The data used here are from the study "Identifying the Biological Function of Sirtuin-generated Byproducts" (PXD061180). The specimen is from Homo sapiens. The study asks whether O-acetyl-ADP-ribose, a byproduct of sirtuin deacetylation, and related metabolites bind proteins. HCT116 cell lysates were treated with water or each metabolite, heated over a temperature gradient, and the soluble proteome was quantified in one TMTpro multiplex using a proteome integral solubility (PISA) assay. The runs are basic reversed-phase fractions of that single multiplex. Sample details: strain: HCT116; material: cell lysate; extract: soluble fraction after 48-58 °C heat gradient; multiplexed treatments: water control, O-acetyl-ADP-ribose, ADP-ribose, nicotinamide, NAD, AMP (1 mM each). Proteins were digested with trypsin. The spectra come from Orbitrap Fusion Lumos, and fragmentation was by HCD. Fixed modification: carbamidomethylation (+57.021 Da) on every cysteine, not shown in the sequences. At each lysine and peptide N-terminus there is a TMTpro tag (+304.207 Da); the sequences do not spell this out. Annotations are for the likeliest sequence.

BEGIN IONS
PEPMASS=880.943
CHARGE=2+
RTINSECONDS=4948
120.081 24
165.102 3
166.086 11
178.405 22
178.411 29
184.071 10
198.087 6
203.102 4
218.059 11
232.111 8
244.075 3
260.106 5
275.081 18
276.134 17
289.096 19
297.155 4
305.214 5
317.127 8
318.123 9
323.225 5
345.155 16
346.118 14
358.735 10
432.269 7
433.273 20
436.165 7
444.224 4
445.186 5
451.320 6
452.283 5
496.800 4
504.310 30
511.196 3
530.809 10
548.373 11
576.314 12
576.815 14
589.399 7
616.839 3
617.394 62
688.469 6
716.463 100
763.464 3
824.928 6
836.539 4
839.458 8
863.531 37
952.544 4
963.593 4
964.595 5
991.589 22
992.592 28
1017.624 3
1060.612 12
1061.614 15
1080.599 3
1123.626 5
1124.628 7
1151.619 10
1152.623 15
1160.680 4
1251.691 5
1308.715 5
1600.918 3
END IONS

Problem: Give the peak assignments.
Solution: b4 716.463, b3 617.394, b5 863.531, b2 504.310, imm(F) 120.081, b6 991.589, b1 433.273, int. QC 289.096, int. GCG 275.081, y3-H2O 276.134, int. GCGA 346.118, int. GC 218.059, y1 166.086, b7 1151.619, int. CV-CO 232.111, int. CVG 317.127, y4-H2O 436.165, a3 589.399, a7 M+1 1124.628, a4 688.469, int. CV 260.106, int. QCVG 445.186, whole tag 305.214, a7 1123.626, a6 963.593, y5 511.196

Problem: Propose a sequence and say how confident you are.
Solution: QALVFQCVGCGAF
ID confidence: 99%

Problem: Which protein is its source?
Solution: tRNA (guanine(26)-N(2))-dimethyltransferase (TRMT1, Q9NXH9), residues 342 to 354.